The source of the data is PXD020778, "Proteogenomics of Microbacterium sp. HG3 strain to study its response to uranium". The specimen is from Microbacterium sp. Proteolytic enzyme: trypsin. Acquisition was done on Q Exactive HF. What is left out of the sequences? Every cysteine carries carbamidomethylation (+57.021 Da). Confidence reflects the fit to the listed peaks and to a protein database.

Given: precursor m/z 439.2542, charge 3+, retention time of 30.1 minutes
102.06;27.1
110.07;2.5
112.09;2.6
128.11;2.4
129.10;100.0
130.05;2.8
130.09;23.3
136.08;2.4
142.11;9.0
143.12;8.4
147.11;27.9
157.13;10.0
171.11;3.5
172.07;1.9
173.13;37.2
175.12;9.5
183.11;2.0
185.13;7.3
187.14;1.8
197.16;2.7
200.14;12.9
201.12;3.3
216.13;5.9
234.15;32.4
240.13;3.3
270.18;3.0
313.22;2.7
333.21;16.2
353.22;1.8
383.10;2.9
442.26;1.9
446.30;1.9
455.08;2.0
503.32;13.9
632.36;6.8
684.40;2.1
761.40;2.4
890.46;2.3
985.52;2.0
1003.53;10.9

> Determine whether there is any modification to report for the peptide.
No, none to report.

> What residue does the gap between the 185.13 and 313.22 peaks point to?
They sit 128.09 apart, and that matches lysine (K) (residue mass 128.09).

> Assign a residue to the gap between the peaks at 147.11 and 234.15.
Spacing 87.04 -> serine (S), residue mass 87.03.

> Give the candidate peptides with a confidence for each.
LAKLEEEGLVSK [0.99]

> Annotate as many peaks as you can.
y1 +K 147.11
y2 +S 234.15
y3 +V 333.21
y4 +L 446.30
y5 +G 503.32
y6 +E 632.36
y7 +E 761.40
y8 +E 890.46
y9 +L 1003.53
b2 +LA 185.13
b3 +K 313.22
b6 +LEE 684.40
y1-H2O 129.10
y1-NH3 130.09
y2-H2O 216.13
y9-H2O 985.52
a2 157.13
GL-CO internal 143.12
GL internal 171.11
AK internal 200.14
GLV internal 270.18
AKLE internal 442.26
E immonium 102.06

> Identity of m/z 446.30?
Assignment for m/z 446.30: y4, i.e. the last 4 residues (LVSK), charge 1+.